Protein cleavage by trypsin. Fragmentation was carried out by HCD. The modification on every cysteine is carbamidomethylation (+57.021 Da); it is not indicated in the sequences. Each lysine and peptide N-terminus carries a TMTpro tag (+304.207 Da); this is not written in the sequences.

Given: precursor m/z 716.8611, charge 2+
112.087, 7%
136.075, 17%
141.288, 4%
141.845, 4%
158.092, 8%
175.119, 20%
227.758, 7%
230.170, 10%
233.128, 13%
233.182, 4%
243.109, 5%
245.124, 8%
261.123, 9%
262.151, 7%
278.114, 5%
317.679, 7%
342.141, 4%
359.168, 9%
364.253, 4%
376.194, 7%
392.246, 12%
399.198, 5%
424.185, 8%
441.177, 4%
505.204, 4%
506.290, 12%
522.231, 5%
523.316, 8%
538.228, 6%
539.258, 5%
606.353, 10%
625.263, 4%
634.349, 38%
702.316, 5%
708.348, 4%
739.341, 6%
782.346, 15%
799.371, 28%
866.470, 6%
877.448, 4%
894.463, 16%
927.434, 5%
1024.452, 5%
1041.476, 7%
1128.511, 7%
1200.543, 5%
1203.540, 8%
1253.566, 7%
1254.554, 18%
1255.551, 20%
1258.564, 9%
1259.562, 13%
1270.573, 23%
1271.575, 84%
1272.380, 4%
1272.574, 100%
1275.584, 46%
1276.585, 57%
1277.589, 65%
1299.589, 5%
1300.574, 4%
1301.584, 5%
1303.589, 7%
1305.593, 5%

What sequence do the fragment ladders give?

With a charge of 2+, the precursor at m/z 716.8611 amounts to 1431.708 Da as a neutral molecule.

y ladder from the C-terminus, baseline water + proton = 19.018:
y1 175.119: +156.101 = R
y2 262.151: +87.032 = S
y3 376.194: +114.043 = N
y4 539.258: +163.064 = Y
y5 702.316: +163.058 = Y
y6 799.371: +97.055 = P
y7 927.434: +128.063 = Q
y8 1041.476: +114.042 = N
From the last y ion up to MH+: 391.24 = S with the terminal +304.21

Reading the b ions from the N-terminus, with a proton (1.007) as the start:
b1 392.246: +391.239 = S with the terminal +304.21
b2 506.290: +114.044 = N
b3 634.349: +128.059 = Q
b5 894.463: +260.114 = a gap that could be L/I + M(+15.99), or P + Y

SNQPYYNSR, calculated mass 1431.707 Da, is the peptide that was matched.

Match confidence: 99%
Fragment assignments:
112.087,imm(R-17)
136.075,imm(Y)
158.092,y1-17
175.119,y1
245.124,y2-17
261.123,y4-18^2
262.151,y2
359.168,y3-17
364.253,a1
376.194,y3
392.246,b1
424.185,int. PYY
441.177,int. YYN
506.290,b2
522.231,y4-17
538.228,int. PYYN
539.258,y4
606.353,a3
625.263,int. PYYNS
634.349,b3
702.316,y5
708.348,parent-17^2
782.346,y6-17
799.371,y6
866.470,a5
877.448,b5-17
894.463,b5
927.434,y7
1024.452,y8-17
1041.476,y8